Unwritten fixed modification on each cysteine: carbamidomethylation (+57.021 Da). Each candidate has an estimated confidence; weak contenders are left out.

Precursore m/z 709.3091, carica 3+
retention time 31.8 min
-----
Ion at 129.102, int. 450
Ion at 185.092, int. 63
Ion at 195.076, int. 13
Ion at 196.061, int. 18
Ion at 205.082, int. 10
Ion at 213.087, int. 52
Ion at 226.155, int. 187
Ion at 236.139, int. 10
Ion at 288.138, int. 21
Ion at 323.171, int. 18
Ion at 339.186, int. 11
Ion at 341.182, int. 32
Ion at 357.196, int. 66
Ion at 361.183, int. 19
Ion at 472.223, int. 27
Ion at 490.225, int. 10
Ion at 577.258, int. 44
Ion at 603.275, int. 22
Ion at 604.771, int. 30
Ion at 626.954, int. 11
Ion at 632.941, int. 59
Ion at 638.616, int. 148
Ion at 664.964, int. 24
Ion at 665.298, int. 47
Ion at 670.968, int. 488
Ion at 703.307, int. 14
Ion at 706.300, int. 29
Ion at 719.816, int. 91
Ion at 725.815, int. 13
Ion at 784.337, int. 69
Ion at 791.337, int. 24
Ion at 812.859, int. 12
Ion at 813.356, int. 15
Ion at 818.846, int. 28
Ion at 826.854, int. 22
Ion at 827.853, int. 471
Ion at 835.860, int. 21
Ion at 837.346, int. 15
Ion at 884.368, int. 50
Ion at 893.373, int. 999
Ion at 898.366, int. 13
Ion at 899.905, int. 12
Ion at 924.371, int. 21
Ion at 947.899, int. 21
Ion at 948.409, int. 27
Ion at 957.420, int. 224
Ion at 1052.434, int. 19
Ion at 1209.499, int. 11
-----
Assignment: DPKMSETERQSMESERAD (prob. 99%)
Modified residues: none | Formula: C82H136N26O36S2 | Explained intensity: 80% | Backbone bonds with an ion: 15 of 17 | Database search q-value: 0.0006 | Peptide ends: one end was not made by the enzyme | Residues whose order the peaks leave open: T7-E8, A17-D18
Peaks accounted for:
- 893.37: y15++
- 670.97: y17+++
- 827.85: y14++
- 957.42: y16++
- 226.16: PK internal
- 638.62: y16+++
- 719.82: y12++
- 784.34: y13++
- 357.20: PKM internal
- 185.09: a2+
- 213.09: b2+
- 884.37: y15-H2O++
- 577.26: y5+
- 341.18: b3+
- 604.77: y10++
- 706.30: y6+
- 818.85: b14++
- 948.41: y16-H2O++
- 472.22: b4+
- 924.37: y8+
- 1052.43: y9+
- 361.18: y3+
- 323.17: b3-H2O+
- 837.35: y7+
- 703.31: parent-H2O+++
- 195.08: b2-H2O+
- 490.23: y4+
- 205.08: y2+

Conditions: Proteolysis was carried out with Asp-N. Acquired on Orbitrap Exploris 480 with HCD.